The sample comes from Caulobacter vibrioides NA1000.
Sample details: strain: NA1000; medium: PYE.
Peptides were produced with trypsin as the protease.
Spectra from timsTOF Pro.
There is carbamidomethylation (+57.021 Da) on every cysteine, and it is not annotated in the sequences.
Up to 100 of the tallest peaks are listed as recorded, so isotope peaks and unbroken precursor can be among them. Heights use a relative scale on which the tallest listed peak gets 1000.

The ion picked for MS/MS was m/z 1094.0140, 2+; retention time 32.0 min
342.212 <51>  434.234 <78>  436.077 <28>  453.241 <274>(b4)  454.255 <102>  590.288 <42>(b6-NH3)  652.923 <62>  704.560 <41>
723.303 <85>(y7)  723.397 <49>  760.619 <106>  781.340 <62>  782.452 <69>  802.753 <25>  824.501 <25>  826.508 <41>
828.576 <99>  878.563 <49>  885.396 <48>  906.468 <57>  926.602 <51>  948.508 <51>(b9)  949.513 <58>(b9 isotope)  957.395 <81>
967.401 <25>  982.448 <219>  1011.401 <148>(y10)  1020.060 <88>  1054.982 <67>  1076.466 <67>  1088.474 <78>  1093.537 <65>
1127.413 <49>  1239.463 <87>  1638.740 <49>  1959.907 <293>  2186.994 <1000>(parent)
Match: LNPQPGEVIIDCAGGTGDM[+15.9949]AR
Confidence in the match: probable, 90%
PTMs: oxidation on M19
Formula: C89H147N27O33S2
Monoisotopic mass: 2186.0096 Da
Precursor mass error: +1.8 ppm
Share of listed intensity explained: 43%
Protein: Ubiquinone/menaquinone biosynthesis C-methyltransferase UbiE (ubiE, B8GVY5)
Location: 56-76
Protein's organism: Caulobacter vibrioides